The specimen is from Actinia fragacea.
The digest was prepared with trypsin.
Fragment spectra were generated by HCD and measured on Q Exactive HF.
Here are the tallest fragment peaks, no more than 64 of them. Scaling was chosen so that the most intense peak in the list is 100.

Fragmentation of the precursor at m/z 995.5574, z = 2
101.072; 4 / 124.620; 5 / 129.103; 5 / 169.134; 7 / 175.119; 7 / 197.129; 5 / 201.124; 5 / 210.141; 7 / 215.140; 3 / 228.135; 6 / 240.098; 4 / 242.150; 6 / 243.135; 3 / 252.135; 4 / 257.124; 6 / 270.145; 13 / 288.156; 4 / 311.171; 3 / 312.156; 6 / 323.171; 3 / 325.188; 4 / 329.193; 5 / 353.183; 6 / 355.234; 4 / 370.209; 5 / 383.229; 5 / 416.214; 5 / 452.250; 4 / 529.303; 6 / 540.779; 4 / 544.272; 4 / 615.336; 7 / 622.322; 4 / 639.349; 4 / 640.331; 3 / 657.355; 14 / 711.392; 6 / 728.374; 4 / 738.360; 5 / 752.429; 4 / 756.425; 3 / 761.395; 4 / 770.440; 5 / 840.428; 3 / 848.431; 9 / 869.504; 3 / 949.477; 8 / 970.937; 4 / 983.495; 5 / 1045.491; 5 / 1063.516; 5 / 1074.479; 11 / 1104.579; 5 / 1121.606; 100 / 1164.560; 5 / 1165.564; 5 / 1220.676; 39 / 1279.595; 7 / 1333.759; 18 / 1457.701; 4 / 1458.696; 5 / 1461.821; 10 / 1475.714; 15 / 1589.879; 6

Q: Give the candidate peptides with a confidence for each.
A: ISSIQQIVPALELANTHR (high, 99%)

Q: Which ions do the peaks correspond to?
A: immonium Q at 101.072; internal VP-CO at 169.134; y1 at 175.119; internal VP at 197.129; b2 at 201.124; internal LE-CO at 215.140; internal IQ at 242.150; internal LE at 243.135; internal QQ at 257.124; b3-H2O at 270.145; b3 at 288.156; internal IQQ at 370.209; b4-H2O at 383.229; internal SSIQ at 416.214; b5 at 529.303; b6-H2O at 639.349; b6-NH3 at 640.331; b6 at 657.355; y6 at 711.392; b7-H2O at 752.429; b7 at 770.440; y7 at 840.428; b8 at 869.504; y10-NH3 at 1104.579; y10 at 1121.606; y11 at 1220.676; y12 at 1333.759; y13 at 1461.821; y14 at 1589.879

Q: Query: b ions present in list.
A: b2, b3, b5, b6, b7 and b8.

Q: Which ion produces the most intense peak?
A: Identity of m/z 1121.606: y10 - the last 10 residues (PALELANTHR), charge 1+.

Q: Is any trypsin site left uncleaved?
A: There are none.